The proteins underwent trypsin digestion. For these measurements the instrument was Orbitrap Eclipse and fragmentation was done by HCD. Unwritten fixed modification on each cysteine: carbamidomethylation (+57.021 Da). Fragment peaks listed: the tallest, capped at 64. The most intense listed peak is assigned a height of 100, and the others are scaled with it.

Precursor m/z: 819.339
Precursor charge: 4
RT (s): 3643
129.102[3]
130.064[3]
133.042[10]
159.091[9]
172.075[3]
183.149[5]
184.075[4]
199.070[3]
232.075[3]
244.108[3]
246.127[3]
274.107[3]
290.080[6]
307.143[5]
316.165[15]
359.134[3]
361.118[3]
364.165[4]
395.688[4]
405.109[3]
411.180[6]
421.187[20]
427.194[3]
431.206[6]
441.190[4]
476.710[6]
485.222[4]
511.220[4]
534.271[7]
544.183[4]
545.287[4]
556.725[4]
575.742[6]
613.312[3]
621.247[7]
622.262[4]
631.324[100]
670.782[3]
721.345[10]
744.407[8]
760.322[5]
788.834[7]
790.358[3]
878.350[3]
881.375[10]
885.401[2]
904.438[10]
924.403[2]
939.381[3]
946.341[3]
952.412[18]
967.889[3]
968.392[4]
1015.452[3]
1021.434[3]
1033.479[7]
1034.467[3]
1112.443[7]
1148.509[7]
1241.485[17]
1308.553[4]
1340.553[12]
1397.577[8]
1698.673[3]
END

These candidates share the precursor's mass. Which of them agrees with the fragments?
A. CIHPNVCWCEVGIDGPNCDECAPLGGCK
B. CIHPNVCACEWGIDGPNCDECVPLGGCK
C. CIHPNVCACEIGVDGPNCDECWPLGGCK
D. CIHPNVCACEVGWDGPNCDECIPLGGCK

It's D: CIHPNVCACEVGWDGPNCDECIPLGGCK.

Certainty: almost certain
Explained peaks: 129.102 = y_1-H2O, 133.042 = a_1, 159.091 = W immonium, 232.075 = int CA, 244.108 = int GW, 246.127 = a_2, 290.080 = int CE, 307.143 = y_2, 316.165 = y_6 2+, 359.134 = int GWD, 361.118 = int ACE, 364.165 = y_3, 405.109 = int CDE, 411.180 = b_3, 421.187 = y_4, 441.190 = b_7 2+, 476.710 = b_8 2+, 534.271 = y_5, 556.725 = b_9 2+, 621.247 = b_10 2+, 631.324 = y_6, 670.782 = b_11 2+, 721.345 = b_6, 744.407 = y_7, 760.322 = y_13 2+, 788.834 = y_14 2+, 878.350 = b_15 2+, 881.375 = b_7, 904.438 = y_8, 939.381 = y_16 2+, 952.412 = b_8, 967.889 = y_17 2+, 968.392 = y_17 2+ isotope, 1033.479 = y_9, 1112.443 = b_9, 1148.509 = y_10, 1241.485 = b_10, 1340.553 = b_11, 1397.577 = b_12, 1698.673 = b_14